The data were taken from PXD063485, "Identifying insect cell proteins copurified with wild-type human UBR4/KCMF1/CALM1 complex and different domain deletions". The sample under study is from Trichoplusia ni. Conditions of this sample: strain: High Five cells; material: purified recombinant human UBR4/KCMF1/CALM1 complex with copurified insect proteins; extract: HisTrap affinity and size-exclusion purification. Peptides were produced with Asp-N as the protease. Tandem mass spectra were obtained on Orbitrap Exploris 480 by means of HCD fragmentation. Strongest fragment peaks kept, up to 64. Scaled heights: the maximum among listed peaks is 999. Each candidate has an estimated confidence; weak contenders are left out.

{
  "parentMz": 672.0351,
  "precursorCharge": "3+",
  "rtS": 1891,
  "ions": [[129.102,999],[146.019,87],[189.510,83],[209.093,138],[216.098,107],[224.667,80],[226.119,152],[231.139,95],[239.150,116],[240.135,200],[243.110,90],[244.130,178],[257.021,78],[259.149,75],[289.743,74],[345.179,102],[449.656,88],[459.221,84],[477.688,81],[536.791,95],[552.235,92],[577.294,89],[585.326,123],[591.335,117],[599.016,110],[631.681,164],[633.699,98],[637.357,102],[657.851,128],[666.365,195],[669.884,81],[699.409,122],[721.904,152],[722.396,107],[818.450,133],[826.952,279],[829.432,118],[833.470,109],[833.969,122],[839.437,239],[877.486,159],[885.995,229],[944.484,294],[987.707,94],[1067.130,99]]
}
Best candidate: DKTNIKIEKPDRVDQKS (0.99)
Mods: none | Chemical formula: C85H148N26O30 | Monoisotopic mass: 2013.0855 Da | Mass error: -1.0 ppm | Residues the ladder does not order: I7-E8, P10-D14, Q15-S17
Annotation:
- b2-H2O, 226.119
- b2, 244.130
- b3, 345.179
- b4, 459.221
- y9++, 536.791
- y16+++, 633.699
- y11++, 657.851
- p-NH3+++, 666.365
- y12++, 721.904
- b14-NH3++, 818.450
- b14++, 826.952
- y15-NH3++, 877.486
- y15++, 885.995
- y8, 944.484